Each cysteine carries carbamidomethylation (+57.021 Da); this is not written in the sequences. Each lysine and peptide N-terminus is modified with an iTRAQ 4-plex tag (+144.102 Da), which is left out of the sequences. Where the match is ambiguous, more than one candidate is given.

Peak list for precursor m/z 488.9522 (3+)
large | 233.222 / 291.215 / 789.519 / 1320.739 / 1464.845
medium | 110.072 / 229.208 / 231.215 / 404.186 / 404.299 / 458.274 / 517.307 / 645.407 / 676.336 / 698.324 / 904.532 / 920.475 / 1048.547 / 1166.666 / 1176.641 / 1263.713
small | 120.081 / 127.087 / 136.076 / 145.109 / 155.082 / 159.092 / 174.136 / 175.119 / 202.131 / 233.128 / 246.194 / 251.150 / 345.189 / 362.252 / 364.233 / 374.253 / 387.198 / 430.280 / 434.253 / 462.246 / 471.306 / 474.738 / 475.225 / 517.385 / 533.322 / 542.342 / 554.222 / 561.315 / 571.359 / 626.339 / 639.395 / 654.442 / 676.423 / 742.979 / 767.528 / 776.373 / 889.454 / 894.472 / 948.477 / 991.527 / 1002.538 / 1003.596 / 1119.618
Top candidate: GPYVDLHLLK plus a sodium ion in place of a proton (+21.982 Da), site not determined
Match probability: 0.90
From protein: Small ribosomal subunit protein uS19 (rpsS, Q5F5T1)
Precursor neutral mass: 1463.835 Da
Ions assigned: imm(H) at 110.072, imm(Y) at 136.076, cleaved tag at 145.109, a1 at 174.136, b1 at 202.131, y1 at 291.215, internal LHL at 364.233, y2 at 404.299, a3 at 434.253, b3 at 462.246, b7^2 at 474.738, y3 at 517.385, a4 at 533.322, b4 at 561.315, y4 at 654.442, b5 at 698.324, y5 at 767.528, y6 at 904.532, a7 at 920.475, b7 at 948.477, y7 at 1003.596, y8 at 1166.666, y9 at 1263.713, p at 1464.845

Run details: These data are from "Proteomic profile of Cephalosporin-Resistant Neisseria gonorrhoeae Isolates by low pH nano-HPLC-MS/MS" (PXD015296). This sample is of Neisseria gonorrhoeae origin. Recorded for this sample: material: cells; medium: GC agar; time: 20 h growth; extract: whole-cell lysate, tryptic peptides; itraq channels: reference strain ATCC 49226 (114) and three cephalosporin-resistant clinical isolates (115, 116, 117). Digestion was done with trypsin. Mass spectrometer: Q Exactive.